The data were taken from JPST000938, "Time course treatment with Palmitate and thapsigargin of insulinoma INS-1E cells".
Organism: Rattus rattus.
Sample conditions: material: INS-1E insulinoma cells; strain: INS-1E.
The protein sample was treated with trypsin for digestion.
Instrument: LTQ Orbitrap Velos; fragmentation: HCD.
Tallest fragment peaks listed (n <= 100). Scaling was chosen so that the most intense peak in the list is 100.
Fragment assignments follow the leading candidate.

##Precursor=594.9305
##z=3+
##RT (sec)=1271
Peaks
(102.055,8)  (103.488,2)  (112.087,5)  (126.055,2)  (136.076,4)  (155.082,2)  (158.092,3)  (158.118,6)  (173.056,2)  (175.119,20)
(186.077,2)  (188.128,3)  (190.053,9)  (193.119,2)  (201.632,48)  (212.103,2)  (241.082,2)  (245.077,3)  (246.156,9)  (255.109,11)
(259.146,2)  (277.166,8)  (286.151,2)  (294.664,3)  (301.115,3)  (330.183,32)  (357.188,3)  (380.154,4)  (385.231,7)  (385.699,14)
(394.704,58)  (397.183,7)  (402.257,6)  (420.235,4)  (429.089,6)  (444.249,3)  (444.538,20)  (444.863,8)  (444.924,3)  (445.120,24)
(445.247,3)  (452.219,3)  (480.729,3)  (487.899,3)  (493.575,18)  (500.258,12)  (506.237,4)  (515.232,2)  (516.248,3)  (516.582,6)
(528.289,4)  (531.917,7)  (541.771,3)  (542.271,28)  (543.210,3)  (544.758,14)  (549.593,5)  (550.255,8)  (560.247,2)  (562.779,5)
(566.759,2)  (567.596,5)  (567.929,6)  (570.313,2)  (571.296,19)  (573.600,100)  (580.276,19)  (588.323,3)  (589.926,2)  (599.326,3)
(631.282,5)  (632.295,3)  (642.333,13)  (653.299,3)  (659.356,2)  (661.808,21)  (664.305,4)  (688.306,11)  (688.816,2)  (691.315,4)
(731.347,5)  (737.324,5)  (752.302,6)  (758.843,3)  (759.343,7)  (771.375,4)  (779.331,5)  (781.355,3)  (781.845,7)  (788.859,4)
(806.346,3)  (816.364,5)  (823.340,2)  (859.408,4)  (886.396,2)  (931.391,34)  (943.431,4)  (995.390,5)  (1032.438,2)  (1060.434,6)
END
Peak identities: 102.055 imm. E | 112.087 imm. R-NH3 | 136.076 imm. Y | 158.092 y1-NH3 | 173.056 int. GD | 175.119 y1 | 190.053 b1 | 193.119 y3-NH3^2 | 201.632 y3^2 | 241.082 b2-CH4SO | 245.077 int. DE | 246.156 y2 | 259.146 y4^2 | 286.151 y5-NH3^2 | 294.664 y5^2 | 301.115 int. GAGD | 330.183 y6^2 | 385.231 y3-NH3 | 385.699 y7-H2O^2 | 394.704 y7^2 | 397.183 b3-CH4SO | 402.257 y3 | 452.219 y8^2 | 480.729 y9^2 | 493.575 y14^3 | 500.258 y4-NH3 | 506.237 int. DRYA | 516.248 y10^2 | 531.917 y15^3 | 544.758 y11^2 | 560.247 b4-CH4SO | 570.313 y5-H2O | 571.296 y5-NH3 | 573.600 p-CH4SO^3 | 580.276 y12^2 | 588.323 y5 | 631.282 b5-CH4SO | 632.295 b5-CH4SO iso1 | 642.333 y6-NH3 | 653.299 y13-NH3^2 | 659.356 y6 | 661.808 y13^2 | 688.306 b6-CH4SO | 731.347 y14-NH3^2 | 752.302 b6 | 759.343 b7-CH4SO | 771.375 y7-NH3 | 788.859 y15-NH3^2 | 816.364 b8-CH4SO | 823.340 b7 | 886.396 y8-NH3 | 931.391 b9-CH4SO | 943.431 y9-NH3 | 995.390 b9 | 1060.434 b10-CH4SO
Potential peptides:
  (ac)-M(ox)DRYAGAGDEAADRAR (confidence 99%)
Elemental formula: C70H111N25O28S
Calculated monoisotopic mass: 1781.7751 Da
Precursor error: -3.0 ppm
Explained intensity: 71%
Cleavages seen: 15 of 15
From protein: DiGeorge syndrome critical region gene 6 (Dgcr6, A0A8I6AQQ6)
Order not shown by the fragments: none